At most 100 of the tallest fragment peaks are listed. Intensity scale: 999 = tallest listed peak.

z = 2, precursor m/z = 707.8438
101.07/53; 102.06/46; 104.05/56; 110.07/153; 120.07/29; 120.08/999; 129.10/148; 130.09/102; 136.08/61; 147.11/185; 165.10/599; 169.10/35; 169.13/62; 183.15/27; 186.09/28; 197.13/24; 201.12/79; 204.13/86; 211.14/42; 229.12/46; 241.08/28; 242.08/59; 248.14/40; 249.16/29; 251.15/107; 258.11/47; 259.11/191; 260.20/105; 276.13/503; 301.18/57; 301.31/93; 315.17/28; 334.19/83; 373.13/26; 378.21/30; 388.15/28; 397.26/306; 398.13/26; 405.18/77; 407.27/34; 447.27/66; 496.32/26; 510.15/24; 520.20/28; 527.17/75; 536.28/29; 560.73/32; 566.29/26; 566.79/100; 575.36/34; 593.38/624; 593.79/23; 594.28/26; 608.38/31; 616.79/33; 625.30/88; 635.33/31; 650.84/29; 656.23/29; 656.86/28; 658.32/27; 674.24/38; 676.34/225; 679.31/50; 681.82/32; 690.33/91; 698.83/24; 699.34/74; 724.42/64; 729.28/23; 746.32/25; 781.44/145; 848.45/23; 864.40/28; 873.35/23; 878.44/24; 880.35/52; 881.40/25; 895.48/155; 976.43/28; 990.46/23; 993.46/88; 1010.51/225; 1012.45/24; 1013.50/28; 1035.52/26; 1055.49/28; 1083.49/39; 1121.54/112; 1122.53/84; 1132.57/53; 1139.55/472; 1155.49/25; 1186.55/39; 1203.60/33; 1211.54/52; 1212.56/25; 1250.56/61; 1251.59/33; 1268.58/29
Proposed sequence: FQEDNGMPVHLK - secure
PTMs: none
Chemical formula: C62H95N17O19S
Error: +1.4 ppm
Matched intensity: 64%
From protein: Cytochrome c oxidase subunit 7A2, mitochondrial (Cox7a2, P48771)
Position in protein: 35-46
Neutral mass: 1413.673 Da
Cleavage: one end was not made by the enzyme
Fragment annotation:
147.11,y1
260.20,y2
397.26,y3
496.32,y4
593.38,y5
724.42,y6
781.44,y7
895.48,y8
1010.51,y9
1139.55,y10
276.13,b2
405.18,b3
520.20,b4
1155.49,b10
1268.58,b11
129.10,y1-H2O
130.09,y1-NH3
1121.54,y10-H2O
1122.53,y10-NH3
625.30,y11-H2O^2
259.11,b2-NH3
388.15,b3-NH3
674.24,b6-NH3
1250.56,b11-H2O
248.14,a2
698.83,precursor-H2O^2
699.34,precursor-NH3^2
169.13,int PV-CO
197.13,int PV
251.15,int HL
258.11,int QE
334.19,int PVH
373.13,int QED
447.27,int PVHL
101.07,immonium Q
102.06,immonium E
104.05,immonium M
110.07,immonium H
120.08,immonium F

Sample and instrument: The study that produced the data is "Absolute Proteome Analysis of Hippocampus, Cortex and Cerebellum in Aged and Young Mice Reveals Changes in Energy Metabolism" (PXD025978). Source species: Mus musculus. Conditions of this sample: strain: C57BL/10J; extract: SDS lysate, MED FASP LysC and trypsin digest. Proteins were proteolysed with trypsin. Mass spectrometer: Q Exactive HF. Fragmentation method: HCD.